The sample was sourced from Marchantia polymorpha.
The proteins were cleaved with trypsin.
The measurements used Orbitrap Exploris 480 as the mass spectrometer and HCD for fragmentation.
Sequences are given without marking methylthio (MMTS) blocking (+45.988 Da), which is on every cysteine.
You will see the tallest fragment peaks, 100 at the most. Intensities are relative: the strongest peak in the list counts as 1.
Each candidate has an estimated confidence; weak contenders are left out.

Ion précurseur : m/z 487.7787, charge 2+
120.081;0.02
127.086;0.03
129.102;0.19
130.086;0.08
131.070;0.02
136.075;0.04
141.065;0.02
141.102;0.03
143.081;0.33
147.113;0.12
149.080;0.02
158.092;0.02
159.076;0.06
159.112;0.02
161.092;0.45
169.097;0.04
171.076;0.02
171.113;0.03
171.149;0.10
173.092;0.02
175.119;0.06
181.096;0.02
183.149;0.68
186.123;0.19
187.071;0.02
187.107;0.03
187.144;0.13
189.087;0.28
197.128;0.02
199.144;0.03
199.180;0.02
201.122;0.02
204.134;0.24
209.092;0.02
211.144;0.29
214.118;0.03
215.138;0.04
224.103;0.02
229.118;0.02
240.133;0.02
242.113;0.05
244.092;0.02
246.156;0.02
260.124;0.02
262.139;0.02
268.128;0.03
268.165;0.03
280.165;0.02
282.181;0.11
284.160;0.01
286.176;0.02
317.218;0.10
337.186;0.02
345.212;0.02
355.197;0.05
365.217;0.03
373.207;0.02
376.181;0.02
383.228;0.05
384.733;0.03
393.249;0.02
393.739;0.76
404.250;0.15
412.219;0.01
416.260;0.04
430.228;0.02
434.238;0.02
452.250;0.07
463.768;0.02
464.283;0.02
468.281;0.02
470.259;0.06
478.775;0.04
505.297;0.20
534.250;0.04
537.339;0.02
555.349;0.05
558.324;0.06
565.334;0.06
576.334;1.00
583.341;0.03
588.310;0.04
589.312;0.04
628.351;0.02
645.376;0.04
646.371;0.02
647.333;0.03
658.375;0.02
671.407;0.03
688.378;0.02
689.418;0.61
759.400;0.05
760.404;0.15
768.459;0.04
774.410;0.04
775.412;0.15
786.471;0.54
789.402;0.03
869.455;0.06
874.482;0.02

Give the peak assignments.
- 147.113: y1 +K
- 204.134: y2 +G
- 317.218: y3 +L
- 404.250: y4 +S
- 505.297: y5 +T
- 576.334: y6 +A
- 689.418: y7 +L
- 345.212: y7(2+)
- 786.471: y8 +P
- 393.739: y8(2+)
- 189.087: b2 +ST
- 470.259: b5 +PLA
- 129.102: y1-H2O
- 130.086: y1-NH3
- 186.123: y2-H2O
- 187.107: y2-NH3
- 558.324: y6-H2O
- 671.407: y7-H2O
- 768.459: y8-H2O
- 384.733: y8-H2O(2+)
- 171.076: b2-H2O
- 268.128: b3-H2O
- 452.250: b5-H2O
- 161.092: a2
- 478.775: prec-H2O(2+)
- 171.113: int(LG)
- 173.092: int(AT)
- 183.149: int(PL-CO)
- 201.122: int(SL)
- 211.144: int(PL)
- 242.113: int(ATS-H2O)
- 260.124: int(ATS)
- 268.165: int(LAT-H2O)
- 282.181: int(PLA)
- 286.176: int(LAT)
- 373.207: int(LATS)
- 383.228: int(TPLA)
- 583.341: int(PLATSL)

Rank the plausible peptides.
STPLATSLGK
Match confidence: 99%

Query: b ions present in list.
b2 and b5.

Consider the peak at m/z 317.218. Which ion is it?
mz=317.218; ion=y3; description=the last 3 residues (LGK), charge 1+

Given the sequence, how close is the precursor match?
The m/z calculates to 487.7795, so the error is -1.6 ppm.

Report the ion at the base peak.
The peak at m/z 576.334 is assigned to y6, which represents the last 6 residues (ATSLGK), charge 1+.